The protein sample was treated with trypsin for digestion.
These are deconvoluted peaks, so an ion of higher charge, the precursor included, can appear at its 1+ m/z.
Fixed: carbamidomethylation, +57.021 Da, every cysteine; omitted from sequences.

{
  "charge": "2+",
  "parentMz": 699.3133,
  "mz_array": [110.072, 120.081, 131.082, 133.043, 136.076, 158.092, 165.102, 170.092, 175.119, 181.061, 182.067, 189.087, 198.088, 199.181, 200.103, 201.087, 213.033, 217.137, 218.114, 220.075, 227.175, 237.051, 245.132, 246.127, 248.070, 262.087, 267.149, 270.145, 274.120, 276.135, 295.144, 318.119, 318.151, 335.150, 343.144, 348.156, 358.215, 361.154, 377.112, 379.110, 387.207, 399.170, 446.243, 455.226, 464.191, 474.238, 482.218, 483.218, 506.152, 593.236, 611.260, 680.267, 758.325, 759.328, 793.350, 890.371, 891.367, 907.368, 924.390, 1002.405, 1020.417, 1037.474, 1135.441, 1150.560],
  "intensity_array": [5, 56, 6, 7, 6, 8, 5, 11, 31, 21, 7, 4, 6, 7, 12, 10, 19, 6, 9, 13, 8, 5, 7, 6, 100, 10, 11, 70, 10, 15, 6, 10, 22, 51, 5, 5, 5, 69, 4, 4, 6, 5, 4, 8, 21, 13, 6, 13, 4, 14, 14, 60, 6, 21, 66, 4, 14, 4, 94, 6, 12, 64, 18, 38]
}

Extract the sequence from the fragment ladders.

Converting the precursor at m/z 699.3133 (2+) to neutral mass gives 1396.612 Da.

Series: y; read from: C-terminus; start: water plus a proton (19.018):
y1 175.119: +156.101 = R
y2 335.150: +160.031 = C(+57.02)
y3 464.191: +129.041 = E
y4 593.236: +129.045 = E
y5 680.267: +87.031 = S
y6 793.350: +113.083 = L/I
y7 924.390: +131.040 = M
y8 1037.474: +113.084 = L/I
y9 1150.560: +113.086 = L/I
From: last y ion; to: whole peptide (MH+); difference: 247.06 = possibly C(+57.02) + S

b series from the N-terminal end, starting value H+ (1.007):
b2 248.070: +247.063 = possibly C(+57.02) + S
b3 361.154: +113.084 = L/I
b4 474.238: +113.084 = L/I

These steps get as far as [247.063]LLMLSEECR, leaving the gaps open. Mass does not tell L from I, so L stands for either.

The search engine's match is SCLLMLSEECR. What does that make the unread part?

247.063: SC[+57.0215], 247.063 by calculation
Peptide mass: 1396.615 Da (calculated).

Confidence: secure
Identified fragments:
ion	m/z
y1	175.12
y2	335.15
y3	464.19
y4	593.24
y5	680.27
y6	793.35
y7	924.39
y8	1037.47
y9	1150.56
b2	248.07
b3	361.15
b4	474.24
y1-NH3	158.09
y7-NH3	907.37
b3-H2O	343.14
a2	220.08
a4	446.24
LL-CO internal	199.18
LM-CO internal	217.14
LL internal	227.18
LM internal	245.13
CL-CO internal	246.13
CL internal	274.12
LLM internal	358.22
CLL internal	387.21
SEEC internal	506.15
immonium C(cam)	133.04